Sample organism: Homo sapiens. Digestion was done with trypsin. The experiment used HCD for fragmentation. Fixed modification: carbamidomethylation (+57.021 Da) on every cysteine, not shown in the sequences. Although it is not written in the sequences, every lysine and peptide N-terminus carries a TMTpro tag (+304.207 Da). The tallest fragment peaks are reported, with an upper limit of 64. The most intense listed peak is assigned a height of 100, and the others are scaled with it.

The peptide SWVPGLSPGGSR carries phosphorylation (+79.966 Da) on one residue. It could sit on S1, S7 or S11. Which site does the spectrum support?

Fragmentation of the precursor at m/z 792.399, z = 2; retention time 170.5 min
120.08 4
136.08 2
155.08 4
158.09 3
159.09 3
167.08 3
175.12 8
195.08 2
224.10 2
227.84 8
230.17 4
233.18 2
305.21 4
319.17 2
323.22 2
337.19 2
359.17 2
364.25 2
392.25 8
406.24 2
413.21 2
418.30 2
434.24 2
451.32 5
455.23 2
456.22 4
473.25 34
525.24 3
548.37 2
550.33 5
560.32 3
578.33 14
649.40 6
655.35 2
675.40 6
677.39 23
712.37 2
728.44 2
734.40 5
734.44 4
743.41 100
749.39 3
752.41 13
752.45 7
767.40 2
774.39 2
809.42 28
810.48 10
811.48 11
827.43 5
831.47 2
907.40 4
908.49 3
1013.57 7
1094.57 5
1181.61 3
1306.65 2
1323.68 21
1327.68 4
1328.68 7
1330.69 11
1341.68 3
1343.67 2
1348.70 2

Modified at S7: SWVPGLS(ph)PGGSR. y3 at 319.17 and y5 at 473.25 can be explained by S7 but not by S11. For b1 at 392.25, b2 at 578.33 and b3 at 677.39, S7 gives a match and placement on S1 gives none.

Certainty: 99%
Labelled peaks:
155.08 → PG internal
158.09 → y1-NH3
159.09 → W immonium
175.12 → y1
305.21 → tag ion
319.17 → y3
359.17 → y4-NH3
364.25 → a1
392.25 → b1
455.23 → y5-H2O
456.22 → y5-NH3
473.25 → y5
550.33 → a2
560.32 → b2-H2O
578.33 → b2
649.40 → a3
655.35 → y7-H3PO4
677.39 → b3
712.37 → y8-H3PO4
743.41 → prec-H3PO4^2+
809.42 → y9-H3PO4
831.47 → b5
907.40 → y9
908.49 → y10-H3PO4
1013.57 → b7-H3PO4
1094.57 → y11-H3PO4